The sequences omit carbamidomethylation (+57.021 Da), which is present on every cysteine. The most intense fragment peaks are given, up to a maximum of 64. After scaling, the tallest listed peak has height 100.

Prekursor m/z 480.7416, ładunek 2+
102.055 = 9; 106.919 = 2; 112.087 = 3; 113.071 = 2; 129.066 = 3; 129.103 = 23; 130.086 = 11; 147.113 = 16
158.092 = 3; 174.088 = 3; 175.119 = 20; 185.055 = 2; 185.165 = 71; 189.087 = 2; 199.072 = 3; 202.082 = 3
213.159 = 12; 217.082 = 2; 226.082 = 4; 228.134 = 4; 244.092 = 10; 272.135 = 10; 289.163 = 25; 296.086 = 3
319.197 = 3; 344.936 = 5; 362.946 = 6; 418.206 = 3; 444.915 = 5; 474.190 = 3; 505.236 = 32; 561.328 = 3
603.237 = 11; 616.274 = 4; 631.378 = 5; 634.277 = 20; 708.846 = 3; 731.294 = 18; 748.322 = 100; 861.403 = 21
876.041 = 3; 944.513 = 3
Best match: VLNESENR (99%)
Modifications: none
Formula: C38H65N13O16
Mass error: +1.5 ppm
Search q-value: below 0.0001
Residues the ladder does not order: none
Matched peaks: 175.119 = y1+ | 289.163 = y2+ | 418.206 = y3+ | 505.236 = y4+ | 634.277 = y5+ | 748.322 = y6+ | 861.403 = y7+ | 213.159 = b2+ | 158.092 = y1-NH3+ | 272.135 = y2-NH3+ | 616.274 = y5-H2O+ | 731.294 = y6-NH3+ | 185.165 = a2+ | 189.087 = int ES-CO | 199.072 = int ES-H2O | 217.082 = int ES | 226.082 = int NE-H2O | 228.134 = int LN | 244.092 = int NE | 102.055 = immonium E | 112.087 = immonium R-NH3

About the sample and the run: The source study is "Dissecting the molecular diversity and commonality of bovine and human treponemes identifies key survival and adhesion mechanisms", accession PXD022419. Recorded for this sample: material: cell pellet. Proteolysis: trypsin. Source instrument: Q Exactive.